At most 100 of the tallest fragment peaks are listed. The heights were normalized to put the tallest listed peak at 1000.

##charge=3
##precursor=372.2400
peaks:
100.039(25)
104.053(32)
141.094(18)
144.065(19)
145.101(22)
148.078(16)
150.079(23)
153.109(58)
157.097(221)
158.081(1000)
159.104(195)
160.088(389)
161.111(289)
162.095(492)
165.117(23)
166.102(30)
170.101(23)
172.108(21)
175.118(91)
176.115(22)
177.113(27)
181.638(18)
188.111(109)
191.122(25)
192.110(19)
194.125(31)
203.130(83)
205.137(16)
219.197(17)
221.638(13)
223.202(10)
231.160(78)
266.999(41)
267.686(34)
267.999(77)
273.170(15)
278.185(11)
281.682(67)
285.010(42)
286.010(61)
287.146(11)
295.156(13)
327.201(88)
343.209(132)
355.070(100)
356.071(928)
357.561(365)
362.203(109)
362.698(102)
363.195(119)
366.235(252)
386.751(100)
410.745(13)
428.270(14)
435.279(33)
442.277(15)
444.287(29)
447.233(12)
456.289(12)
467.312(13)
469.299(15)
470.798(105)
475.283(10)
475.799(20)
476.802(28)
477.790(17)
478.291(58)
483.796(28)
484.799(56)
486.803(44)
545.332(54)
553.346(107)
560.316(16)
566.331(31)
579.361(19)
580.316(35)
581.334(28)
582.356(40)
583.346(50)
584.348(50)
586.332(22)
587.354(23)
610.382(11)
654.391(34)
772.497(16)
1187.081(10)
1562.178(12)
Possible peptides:
* (itraq8)-RTPIPAR (confidence 0.50)
* (itraq8)-RTPLPAR (confidence 0.50)
I/L variants: identical fragment masses.
Observed mass: 1113.698 Da
Peaks accounted for (top candidate): 172.108: y3++, 175.118: y1+, 231.160: b1++, 273.170: b2-NH3++, 281.682: b2++, 343.209: y3+, 366.235: precursor-H2O+++, 386.751: b4++, 435.279: b5++, 456.289: y4+, 470.798: b6++, 545.332: b2-NH3+, 553.346: y5+, 654.391: y6+, 772.497: b4+

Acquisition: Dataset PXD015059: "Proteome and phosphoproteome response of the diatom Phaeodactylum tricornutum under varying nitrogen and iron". The sample analysed here came from Phaeodactylum tricornutum. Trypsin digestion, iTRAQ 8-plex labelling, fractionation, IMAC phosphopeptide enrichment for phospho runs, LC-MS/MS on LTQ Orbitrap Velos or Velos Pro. Sample details: material: cells. The sample was digested using trypsin. Instrument of acquisition: LTQ Orbitrap Velos.